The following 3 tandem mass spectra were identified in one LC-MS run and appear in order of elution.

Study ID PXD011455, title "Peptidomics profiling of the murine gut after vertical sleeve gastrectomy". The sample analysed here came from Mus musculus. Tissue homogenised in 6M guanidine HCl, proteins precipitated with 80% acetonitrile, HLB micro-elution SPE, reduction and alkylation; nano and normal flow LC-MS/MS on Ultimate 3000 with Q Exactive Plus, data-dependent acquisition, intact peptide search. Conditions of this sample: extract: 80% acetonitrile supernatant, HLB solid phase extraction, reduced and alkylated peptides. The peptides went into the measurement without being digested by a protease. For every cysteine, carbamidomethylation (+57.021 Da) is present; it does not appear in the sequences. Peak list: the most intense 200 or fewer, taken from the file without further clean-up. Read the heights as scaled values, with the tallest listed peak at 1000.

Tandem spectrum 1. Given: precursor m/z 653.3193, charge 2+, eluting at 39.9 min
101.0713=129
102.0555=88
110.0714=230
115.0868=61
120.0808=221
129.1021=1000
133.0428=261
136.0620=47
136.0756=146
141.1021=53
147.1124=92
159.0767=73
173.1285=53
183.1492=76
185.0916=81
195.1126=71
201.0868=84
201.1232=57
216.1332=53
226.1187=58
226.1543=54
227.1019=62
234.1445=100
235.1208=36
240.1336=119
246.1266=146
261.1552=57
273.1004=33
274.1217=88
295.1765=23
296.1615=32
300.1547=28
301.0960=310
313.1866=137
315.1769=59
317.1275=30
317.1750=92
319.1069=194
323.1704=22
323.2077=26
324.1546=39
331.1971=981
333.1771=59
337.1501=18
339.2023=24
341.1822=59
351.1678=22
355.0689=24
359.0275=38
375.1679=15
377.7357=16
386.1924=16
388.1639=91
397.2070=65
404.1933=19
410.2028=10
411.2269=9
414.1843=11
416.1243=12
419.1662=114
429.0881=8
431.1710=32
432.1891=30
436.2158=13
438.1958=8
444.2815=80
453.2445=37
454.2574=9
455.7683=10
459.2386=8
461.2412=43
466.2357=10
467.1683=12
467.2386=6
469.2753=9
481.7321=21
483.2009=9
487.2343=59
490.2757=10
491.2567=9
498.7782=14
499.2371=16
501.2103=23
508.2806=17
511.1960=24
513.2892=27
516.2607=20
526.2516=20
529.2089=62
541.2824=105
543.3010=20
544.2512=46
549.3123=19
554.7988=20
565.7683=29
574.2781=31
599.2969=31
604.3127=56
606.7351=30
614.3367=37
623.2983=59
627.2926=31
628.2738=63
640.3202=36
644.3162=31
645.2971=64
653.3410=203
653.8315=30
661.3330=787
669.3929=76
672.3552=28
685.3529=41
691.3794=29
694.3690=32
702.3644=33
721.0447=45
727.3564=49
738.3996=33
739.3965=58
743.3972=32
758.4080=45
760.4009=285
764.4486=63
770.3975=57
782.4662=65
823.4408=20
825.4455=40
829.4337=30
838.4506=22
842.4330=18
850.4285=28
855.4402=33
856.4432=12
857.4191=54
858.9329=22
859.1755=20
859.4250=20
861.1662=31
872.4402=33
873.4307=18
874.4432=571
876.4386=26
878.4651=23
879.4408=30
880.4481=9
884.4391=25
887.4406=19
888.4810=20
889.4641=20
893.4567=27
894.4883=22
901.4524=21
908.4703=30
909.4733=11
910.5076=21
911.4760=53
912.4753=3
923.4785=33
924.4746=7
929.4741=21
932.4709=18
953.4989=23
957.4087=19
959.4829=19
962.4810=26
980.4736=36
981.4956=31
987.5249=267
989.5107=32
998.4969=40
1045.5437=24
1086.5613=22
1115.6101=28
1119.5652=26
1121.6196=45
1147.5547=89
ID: GTCLNVGCIPSK
Confidence in the match: 99%
Formula: C53H92N16O18S2
Protein's organism: Mus musculus
Residues whose order the peaks leave open: G1-T2
Interpreted peaks: [(147.1124, "y1"), (234.1445, "y2"), (331.1971, "y3"), (444.2815, "y4"), (604.3127, "y5"), (661.3330, "y6"), (760.4009, "y7"), (874.4432, "y8"), (987.5249, "y9"), (1147.5547, "y10"), (574.2781, "y10++"), (159.0767, "b2"), (319.1069, "b3"), (432.1891, "b4"), (645.2971, "b6"), (129.1021, "y1-H2O"), (216.1332, "y2-H2O"), (313.1866, "y3-H2O"), (857.4191, "y8-NH3"), (565.7683, "y10-NH3++"), (301.0960, "b3-H2O"), (414.1843, "b4-H2O"), (529.2089, "b5-NH3"), (627.2926, "b6-H2O"), (628.2738, "b6-NH3"), (404.1933, "a4"), (644.3162, "prec-H2O++"), (185.0916, "internal PS"), (246.1266, "internal CL-CO"), (274.1217, "internal CL"), (317.1275, "internal VGC"), (375.1679, "internal TCL"), (388.1639, "internal CLN"), (431.1710, "internal NVGC"), (487.2343, "internal CLNV"), (133.0428, "immonium C(cam)")]

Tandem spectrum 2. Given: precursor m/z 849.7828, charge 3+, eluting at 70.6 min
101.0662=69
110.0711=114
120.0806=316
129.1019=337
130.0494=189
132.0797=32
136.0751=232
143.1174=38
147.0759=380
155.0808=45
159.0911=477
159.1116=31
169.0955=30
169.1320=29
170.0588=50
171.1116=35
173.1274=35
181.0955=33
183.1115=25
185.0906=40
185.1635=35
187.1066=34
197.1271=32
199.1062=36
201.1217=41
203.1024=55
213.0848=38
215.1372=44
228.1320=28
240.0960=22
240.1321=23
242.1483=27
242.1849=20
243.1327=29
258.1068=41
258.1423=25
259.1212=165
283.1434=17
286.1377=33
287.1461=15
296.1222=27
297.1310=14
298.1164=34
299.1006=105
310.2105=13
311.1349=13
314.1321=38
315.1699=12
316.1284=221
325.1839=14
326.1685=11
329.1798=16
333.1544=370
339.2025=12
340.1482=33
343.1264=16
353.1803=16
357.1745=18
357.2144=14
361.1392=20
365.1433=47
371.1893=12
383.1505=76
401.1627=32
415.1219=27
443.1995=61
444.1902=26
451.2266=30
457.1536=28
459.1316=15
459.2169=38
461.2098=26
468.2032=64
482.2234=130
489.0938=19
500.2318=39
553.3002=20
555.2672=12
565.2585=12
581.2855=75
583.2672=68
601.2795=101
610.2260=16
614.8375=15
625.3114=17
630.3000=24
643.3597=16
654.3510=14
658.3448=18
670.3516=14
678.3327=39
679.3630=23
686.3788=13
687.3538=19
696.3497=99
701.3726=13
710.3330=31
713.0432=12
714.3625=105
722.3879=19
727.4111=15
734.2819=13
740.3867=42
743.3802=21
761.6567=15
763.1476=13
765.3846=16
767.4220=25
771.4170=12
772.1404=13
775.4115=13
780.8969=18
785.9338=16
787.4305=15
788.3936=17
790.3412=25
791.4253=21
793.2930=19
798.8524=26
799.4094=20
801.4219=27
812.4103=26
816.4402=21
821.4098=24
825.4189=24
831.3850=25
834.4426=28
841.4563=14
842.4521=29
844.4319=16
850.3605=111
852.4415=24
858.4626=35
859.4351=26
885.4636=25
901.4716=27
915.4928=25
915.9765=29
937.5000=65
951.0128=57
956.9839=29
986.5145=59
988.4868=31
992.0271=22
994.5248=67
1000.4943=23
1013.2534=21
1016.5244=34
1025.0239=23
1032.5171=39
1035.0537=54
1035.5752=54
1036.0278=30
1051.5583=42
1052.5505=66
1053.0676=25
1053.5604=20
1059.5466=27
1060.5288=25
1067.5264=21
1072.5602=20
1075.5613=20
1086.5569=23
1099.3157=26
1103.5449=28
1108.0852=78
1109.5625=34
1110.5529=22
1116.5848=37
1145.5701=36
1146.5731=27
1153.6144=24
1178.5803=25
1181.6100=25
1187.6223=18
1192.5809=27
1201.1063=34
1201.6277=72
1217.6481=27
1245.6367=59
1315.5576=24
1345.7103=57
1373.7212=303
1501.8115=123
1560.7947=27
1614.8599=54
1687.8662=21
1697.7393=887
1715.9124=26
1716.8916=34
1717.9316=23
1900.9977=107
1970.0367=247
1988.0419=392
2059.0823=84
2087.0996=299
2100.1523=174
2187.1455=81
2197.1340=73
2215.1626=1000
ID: DPTSVTLKPMEIRTFLASVQWQ
Confidence in the match: 99%
Formula: C115H183N29O34S
Protein's organism: Mus musculus
Residues whose order the peaks leave open: D1-P2, P9-F15
Interpreted peaks: [(147.0759, "y1"), (333.1544, "y2"), (461.2098, "y3"), (213.0848, "b2"), (314.1321, "b3"), (401.1627, "b4"), (500.2318, "b5"), (601.2795, "b6"), (714.3625, "b7"), (842.4521, "b8"), (1716.8916, "b15"), (915.4928, "b16++"), (1900.9977, "b17"), (951.0128, "b17++"), (1988.0419, "b18"), (994.5248, "b18++"), (2087.0996, "b19"), (2215.1626, "b20"), (1108.0852, "b20++"), (1201.1063, "b21++"), (130.0494, "y1-NH3"), (316.1284, "y2-NH3"), (443.1995, "y3-H2O"), (444.1902, "y3-NH3"), (1217.6481, "y10-H2O"), (1687.8662, "y14-H2O"), (844.4319, "y14-H2O++"), (296.1222, "b3-H2O"), (383.1505, "b4-H2O"), (482.2234, "b5-H2O"), (583.2672, "b6-H2O"), (696.3497, "b7-H2O"), (825.4189, "b8-NH3"), (1052.5505, "b10-H2O"), (1970.0367, "b18-H2O"), (1035.0537, "b19-H2O++"), (2197.1340, "b20-H2O"), (185.0906, "a2"), (286.1377, "a3"), (159.1116, "internal SV-CO"), (169.0955, "internal SV-H2O"), (171.1116, "internal PT-CO"), (173.1274, "internal VT-CO"), (181.0955, "internal PT-H2O"), (183.1115, "internal VT-H2O"), (187.1066, "internal SV"), (197.1271, "internal TL-H2O"), (199.1062, "internal PT"), (201.1217, "internal VT"), (215.1372, "internal TL"), (228.1320, "internal VQ"), (240.1321, "internal ASV-H2O"), (242.1849, "internal LK"), (243.1327, "internal EI"), (258.1423, "internal ASV"), (120.0806, "immonium F"), (159.0911, "immonium W"), (1053.5604, "b10-H2O 13C")]

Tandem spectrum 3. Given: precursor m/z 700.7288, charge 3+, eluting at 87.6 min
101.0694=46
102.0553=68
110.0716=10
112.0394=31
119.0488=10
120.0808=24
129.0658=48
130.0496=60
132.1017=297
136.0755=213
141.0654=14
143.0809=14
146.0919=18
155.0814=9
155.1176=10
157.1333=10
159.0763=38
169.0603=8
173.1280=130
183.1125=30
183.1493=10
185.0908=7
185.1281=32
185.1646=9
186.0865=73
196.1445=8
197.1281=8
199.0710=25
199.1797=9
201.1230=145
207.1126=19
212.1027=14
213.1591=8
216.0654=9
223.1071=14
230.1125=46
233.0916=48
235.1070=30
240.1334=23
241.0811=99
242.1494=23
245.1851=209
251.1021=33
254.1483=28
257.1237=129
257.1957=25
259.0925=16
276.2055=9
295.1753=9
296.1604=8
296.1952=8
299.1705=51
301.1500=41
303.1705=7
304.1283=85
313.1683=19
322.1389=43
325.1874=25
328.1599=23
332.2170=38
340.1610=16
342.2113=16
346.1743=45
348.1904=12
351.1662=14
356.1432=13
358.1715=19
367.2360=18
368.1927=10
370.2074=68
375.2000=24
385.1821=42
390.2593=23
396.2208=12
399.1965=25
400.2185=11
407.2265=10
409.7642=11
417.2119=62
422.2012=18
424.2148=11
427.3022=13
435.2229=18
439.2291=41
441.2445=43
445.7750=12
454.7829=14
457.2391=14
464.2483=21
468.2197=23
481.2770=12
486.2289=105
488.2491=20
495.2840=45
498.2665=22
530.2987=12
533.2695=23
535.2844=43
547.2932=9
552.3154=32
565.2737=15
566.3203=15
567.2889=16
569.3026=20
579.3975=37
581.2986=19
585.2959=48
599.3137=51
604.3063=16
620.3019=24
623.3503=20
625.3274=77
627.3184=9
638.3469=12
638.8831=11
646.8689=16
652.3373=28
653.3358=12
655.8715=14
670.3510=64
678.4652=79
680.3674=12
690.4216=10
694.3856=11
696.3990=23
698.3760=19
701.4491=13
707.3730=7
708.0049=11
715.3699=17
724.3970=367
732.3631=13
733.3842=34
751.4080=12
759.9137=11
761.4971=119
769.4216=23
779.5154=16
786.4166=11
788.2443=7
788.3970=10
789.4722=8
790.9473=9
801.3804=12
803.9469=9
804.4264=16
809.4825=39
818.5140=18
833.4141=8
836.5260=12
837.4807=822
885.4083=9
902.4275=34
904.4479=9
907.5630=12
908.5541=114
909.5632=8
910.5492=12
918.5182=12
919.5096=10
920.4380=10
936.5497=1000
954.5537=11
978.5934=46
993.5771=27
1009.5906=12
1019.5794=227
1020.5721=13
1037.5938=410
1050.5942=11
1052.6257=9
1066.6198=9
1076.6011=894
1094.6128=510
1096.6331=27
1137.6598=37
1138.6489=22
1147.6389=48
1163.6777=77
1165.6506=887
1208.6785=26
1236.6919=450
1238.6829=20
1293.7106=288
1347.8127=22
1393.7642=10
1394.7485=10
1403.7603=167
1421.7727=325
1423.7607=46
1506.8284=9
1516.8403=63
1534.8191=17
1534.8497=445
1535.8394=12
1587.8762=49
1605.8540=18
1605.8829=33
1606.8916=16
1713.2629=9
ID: (ac)-SEPIRVLVTGAAGQIAYSLL
Confidence in the match: 99%
Formula: C95H158N24O29
Protein's organism: Mus musculus
Residues whose order the peaks leave open: I4-R5
Interpreted peaks: [(132.1017, "y1"), (245.1851, "y2"), (332.2170, "y3"), (495.2840, "y4"), (566.3203, "y5"), (130.0496, "b1"), (259.0925, "b2"), (356.1432, "b3"), (625.3274, "b5"), (313.1683, "b5++"), (724.3970, "b6"), (837.4807, "b7"), (936.5497, "b8"), (1037.5938, "b9"), (1094.6128, "b10"), (1165.6506, "b11"), (1236.6919, "b12"), (1293.7106, "b13"), (1421.7727, "b14"), (1534.8497, "b15"), (1605.8829, "b16"), (241.0811, "b2-H2O"), (707.3730, "b6-NH3"), (1019.5794, "b9-H2O"), (1076.6011, "b10-H2O"), (1147.6389, "b11-H2O"), (1403.7603, "b14-H2O"), (1516.8403, "b15-H2O"), (1587.8762, "b16-H2O"), (102.0553, "a1"), (696.3990, "a6"), (809.4825, "a7"), (908.5541, "a8"), (1066.6198, "a10"), (1137.6598, "a11"), (129.0658, "internal GA"), (141.0654, "internal TG-H2O"), (143.0809, "internal AA"), (157.1333, "internal IA-CO"), (159.0763, "internal TG"), (173.1280, "internal VT-CO"), (183.1125, "internal VT-H2O"), (185.1281, "internal IA"), (185.1646, "internal VL-CO"), (186.0865, "internal GQ"), (201.1230, "internal VT"), (207.1126, "internal AY-CO"), (212.1027, "internal TGA-H2O"), (213.1591, "internal VL"), (223.1071, "internal YS-CO"), (230.1125, "internal TGA"), (233.0916, "internal YS-H2O"), (235.1070, "internal AY"), (242.1494, "internal QI"), (251.1021, "internal YS"), (257.1237, "internal AGQ"), (299.1705, "internal GQI"), (301.1500, "internal TGAA"), (304.1283, "internal AYS-H2O"), (322.1389, "internal AYS"), (328.1599, "internal AAGQ"), (348.1904, "internal IAY"), (370.2074, "internal AGQI"), (435.2229, "internal IAYS"), (579.3975, "internal PIRVL"), (678.4652, "internal PIRVLV"), (101.0694, "immonium Q"), (136.0755, "immonium Y"), (909.5632, "a8 13C"), (1606.8916, "b16 13C")]